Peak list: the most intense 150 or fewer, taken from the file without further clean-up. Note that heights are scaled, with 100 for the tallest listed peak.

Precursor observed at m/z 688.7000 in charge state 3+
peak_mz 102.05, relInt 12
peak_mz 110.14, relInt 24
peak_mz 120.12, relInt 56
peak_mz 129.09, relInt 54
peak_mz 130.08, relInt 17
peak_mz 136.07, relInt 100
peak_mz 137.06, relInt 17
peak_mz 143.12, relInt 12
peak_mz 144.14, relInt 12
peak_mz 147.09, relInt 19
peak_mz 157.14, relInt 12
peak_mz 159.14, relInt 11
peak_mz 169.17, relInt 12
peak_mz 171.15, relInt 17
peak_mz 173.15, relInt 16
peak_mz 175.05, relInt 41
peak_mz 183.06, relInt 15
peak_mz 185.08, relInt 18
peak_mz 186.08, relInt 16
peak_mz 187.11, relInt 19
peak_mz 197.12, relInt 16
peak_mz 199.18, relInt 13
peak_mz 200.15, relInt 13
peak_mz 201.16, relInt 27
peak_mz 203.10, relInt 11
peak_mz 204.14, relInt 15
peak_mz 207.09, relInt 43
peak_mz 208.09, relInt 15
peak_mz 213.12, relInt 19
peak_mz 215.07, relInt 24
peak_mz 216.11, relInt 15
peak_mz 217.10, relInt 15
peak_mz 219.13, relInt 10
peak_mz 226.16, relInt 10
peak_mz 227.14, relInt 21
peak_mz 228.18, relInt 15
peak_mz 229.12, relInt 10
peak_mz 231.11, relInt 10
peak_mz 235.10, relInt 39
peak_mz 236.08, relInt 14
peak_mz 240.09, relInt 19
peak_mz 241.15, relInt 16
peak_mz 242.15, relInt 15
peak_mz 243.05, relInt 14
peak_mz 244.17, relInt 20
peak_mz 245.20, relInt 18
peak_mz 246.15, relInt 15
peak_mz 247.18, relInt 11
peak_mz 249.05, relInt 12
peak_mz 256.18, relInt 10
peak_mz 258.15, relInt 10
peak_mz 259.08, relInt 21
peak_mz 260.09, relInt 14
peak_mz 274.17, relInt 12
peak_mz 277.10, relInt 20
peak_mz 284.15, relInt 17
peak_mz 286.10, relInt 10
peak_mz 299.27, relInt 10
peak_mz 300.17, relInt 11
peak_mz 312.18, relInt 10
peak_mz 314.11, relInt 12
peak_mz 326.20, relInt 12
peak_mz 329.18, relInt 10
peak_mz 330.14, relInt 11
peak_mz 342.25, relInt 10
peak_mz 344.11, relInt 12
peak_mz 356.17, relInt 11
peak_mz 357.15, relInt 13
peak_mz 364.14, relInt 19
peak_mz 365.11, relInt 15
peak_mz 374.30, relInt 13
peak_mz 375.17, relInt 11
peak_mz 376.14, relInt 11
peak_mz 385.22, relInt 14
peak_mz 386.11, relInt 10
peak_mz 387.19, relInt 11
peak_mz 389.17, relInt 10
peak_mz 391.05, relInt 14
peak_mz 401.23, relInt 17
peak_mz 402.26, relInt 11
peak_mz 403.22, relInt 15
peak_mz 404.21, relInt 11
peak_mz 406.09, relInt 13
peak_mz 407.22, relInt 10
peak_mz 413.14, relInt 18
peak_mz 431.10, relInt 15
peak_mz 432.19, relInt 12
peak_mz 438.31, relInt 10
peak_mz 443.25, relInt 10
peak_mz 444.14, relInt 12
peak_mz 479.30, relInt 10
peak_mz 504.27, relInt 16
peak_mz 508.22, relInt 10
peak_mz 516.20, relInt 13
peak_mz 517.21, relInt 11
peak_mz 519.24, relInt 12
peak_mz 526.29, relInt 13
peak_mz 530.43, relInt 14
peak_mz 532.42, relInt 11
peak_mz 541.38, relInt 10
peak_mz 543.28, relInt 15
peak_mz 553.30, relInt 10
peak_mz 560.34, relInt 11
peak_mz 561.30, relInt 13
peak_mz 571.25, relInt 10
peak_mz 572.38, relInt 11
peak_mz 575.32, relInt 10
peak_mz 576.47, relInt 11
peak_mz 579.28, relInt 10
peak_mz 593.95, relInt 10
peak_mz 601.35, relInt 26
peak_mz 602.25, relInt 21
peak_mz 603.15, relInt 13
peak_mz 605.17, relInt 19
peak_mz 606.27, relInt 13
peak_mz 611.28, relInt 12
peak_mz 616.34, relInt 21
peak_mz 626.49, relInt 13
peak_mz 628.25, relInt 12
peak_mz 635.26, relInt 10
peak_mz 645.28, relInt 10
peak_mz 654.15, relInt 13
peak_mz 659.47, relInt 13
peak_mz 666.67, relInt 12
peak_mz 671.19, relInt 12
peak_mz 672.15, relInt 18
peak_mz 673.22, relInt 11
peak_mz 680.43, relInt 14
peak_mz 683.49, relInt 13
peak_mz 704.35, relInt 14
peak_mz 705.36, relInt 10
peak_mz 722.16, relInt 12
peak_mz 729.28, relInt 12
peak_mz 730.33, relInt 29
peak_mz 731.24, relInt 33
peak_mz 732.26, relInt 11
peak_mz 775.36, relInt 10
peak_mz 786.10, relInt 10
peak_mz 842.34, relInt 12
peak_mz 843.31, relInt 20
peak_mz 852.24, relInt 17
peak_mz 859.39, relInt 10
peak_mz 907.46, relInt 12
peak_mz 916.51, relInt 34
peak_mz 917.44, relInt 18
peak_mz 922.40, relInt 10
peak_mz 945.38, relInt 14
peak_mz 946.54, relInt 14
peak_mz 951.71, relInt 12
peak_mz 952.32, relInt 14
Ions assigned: 136.07 [immonium Y], 175.05 [y1+], 207.09 [a2+], 217.10 [b2-H2O+], 235.10 [b2+], 364.14 [b3+], 401.23 [y3+], 601.35 [y5+], 730.33 [y6+]
Ranked matches:
  YAELEKEKETLEAEIIR | 99%
Modifications: none | Chemical formula: C91H150N22O32 | Share of listed intensity explained: 14% | Neutral mass: 2063.078 Da | Residues whose order the peaks leave open: Y1-A2, L4-L11, A13-E14

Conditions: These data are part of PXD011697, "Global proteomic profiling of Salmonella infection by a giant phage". Sampled organism(s): Salmonella phage SPN3US. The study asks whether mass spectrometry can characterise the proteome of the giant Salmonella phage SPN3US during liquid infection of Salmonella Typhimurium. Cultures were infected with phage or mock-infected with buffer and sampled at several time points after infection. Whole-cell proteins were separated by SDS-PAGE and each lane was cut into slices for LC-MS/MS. The sample: material: cells; medium: M9CA medium with glucose. The protease used was trypsin. What were the spectra measured on? Orbitrap Fusion Lumos. The fragment scans are low resolution (about ±0.5 m/z).